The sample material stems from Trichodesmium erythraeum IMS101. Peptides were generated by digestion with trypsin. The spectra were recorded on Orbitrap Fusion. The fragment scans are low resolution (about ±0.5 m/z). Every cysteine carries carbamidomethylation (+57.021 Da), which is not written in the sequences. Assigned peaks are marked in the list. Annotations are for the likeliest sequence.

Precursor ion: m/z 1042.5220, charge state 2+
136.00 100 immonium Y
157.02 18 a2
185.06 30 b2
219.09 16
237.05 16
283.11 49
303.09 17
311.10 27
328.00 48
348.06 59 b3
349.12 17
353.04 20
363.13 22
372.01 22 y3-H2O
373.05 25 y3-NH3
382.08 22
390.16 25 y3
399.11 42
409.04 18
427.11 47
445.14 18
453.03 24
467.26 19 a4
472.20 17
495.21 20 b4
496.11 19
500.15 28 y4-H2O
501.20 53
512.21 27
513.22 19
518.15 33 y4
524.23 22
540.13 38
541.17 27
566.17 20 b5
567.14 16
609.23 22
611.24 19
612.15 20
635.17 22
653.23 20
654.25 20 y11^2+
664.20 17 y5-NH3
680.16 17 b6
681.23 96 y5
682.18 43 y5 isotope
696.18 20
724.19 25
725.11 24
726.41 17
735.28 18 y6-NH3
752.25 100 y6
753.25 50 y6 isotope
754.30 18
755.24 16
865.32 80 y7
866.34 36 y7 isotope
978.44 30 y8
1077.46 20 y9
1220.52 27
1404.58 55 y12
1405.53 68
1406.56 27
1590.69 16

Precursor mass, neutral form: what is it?
2083.029 Da, found by subtracting 1.00728 from the m/z and multiplying the difference by 2.

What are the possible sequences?
ALYFANPDDVILAYQQDK [very high]

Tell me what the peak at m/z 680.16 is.
m/z 680.16 is b6: the first 6 residues (ALYFAN), charge 1+.

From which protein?
DNA-directed RNA polymerase subunit gamma (rpoC1, Q110H2), residues 531 to 548.

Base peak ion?
That's immonium Y at m/z 136.00, in other words the immonium ion of tyrosine.